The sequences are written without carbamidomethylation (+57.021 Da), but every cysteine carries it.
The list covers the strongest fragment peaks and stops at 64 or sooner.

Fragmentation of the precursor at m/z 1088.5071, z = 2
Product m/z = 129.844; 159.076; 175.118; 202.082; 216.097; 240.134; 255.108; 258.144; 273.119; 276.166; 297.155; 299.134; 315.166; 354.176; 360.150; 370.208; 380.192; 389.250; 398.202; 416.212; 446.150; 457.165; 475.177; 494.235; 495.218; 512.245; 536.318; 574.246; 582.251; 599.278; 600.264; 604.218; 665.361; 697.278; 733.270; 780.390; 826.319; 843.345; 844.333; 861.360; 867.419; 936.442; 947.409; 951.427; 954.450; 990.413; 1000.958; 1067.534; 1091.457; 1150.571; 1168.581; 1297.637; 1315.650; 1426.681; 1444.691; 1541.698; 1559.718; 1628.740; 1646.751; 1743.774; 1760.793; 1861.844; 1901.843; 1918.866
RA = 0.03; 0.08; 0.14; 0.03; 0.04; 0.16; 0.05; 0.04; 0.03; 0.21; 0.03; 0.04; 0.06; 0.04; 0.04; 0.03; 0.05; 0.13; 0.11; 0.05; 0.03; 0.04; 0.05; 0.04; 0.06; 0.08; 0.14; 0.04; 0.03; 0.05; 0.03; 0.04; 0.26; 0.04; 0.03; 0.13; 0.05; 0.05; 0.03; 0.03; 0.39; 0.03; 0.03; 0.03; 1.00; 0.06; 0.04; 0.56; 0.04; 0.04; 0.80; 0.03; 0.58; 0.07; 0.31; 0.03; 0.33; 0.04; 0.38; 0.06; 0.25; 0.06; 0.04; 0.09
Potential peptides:
* GTVGTNSDEFTLSSDEFITR [very high, 99%]
Elemental formula: C92H142N24O37; Calculated mass: 2174.9968 Da; Matched intensity: 92%; Cleavages seen: 18 of 19; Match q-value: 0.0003; Neutral mass: 2175.000 Da; Order taken from the database: G1-T2
Ions assigned: y1 (175.118) | y2 (276.166) | y3 (389.250) | y4 (536.318) | y5 (665.361) | y6 (780.390) | y7 (867.419) | y8 (954.450) | y9 (1067.534) | y10 (1168.581) | y11 (1315.650) | y12 (1444.691) | y13 (1559.718) | y14 (1646.751) | y15 (1760.793) | y16 (1861.844) | y17 (1918.866) | b2 (159.076) | b3 (258.144) | b4 (315.166) | b5 (416.212) | b9 (861.360) | y8-H2O (936.442) | y10-H2O (1150.571) | y11-H2O (1297.637) | y12-H2O (1426.681) | y13-H2O (1541.698) | y14-H2O (1628.740) | y15-NH3 (1743.774) | y17-NH3 (1901.843) | y17-NH3^2 (951.427) | y18-NH3^2 (1000.958) | b3-H2O (240.134) | b4-H2O (297.155) | b5-H2O (398.202) | b6-H2O (512.245) | b7-H2O (599.278) | b7-NH3 (600.264) | b9-H2O (843.345) | b9-NH3 (844.333) | b10-H2O (990.413) | b11-H2O (1091.457) | internal NS (202.082) | internal TN (216.097) | internal GTN-H2O (255.108) | internal GTN (273.119) | internal GTNS (360.150) | internal NSDE (446.150)

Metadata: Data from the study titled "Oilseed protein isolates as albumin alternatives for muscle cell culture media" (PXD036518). Experimental condition: organism: Brassica napus; material: rapeseed protein isolate; extract: alkaline extraction, acid precipitation, soluble at pH 7.2, ultrafiltration 3 kDa. enzyme=trypsin. Peptides were fragmented with HCD and the spectra were recorded on Orbitrap Exploris 480.